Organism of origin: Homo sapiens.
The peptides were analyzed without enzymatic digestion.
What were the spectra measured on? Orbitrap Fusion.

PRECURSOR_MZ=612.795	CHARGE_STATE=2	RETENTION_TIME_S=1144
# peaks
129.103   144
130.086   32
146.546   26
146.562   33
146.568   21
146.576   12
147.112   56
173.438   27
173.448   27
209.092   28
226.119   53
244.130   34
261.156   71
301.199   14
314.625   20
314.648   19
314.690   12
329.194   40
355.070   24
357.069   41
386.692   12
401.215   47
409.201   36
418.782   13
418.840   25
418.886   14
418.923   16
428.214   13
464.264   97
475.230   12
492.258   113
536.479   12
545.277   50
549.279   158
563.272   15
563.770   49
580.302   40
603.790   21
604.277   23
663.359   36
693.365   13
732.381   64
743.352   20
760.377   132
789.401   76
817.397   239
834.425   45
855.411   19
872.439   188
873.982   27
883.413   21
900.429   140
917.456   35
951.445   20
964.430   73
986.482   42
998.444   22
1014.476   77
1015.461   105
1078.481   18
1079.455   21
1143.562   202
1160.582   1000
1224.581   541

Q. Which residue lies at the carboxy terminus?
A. K, that is, lysine.

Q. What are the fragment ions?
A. 147.112 -> y(1) +K, 261.156 -> y(2) +N, 329.194 -> b(3) +RTA, 492.258 -> b(4) +Y, 549.279 -> b(5) +G, 760.377 -> b(7) +PN, 817.397 -> b(8) +G, 409.201 -> b(8)^2+, 964.430 -> b(9) +M[+15.9949], 1078.481 -> b(10) +N, 129.103 -> y(1)-H2O, 130.086 -> y(1)-NH3, 244.130 -> y(2)-NH3, 401.215 -> y(4)-CH4SO, 475.230 -> b(4)-NH3, 743.352 -> b(7)-NH3, 900.429 -> b(9)-CH4SO, 1014.476 -> b(10)-CH4SO, 301.199 -> a(3), 464.264 -> a(4), 732.381 -> a(7), 789.401 -> a(8), 603.790 -> precursor-H2O^2+, 604.277 -> precursor-NH3^2+, 1224.581 -> precursor

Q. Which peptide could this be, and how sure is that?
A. RTAYGPNGM[+15.9949]NK
Match probability: 99%
Other contenders: none in contention

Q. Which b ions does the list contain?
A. b3, b4, b5, b7, b8, b9 and b10.

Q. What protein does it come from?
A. T-complex protein 1 subunit theta (CCT8, P50990), residues 44 to 54.

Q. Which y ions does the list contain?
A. y1 and y2.

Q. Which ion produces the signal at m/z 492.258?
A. That's b(4) at m/z 492.258, in other words the first 4 residues (RTAY), charge 1+.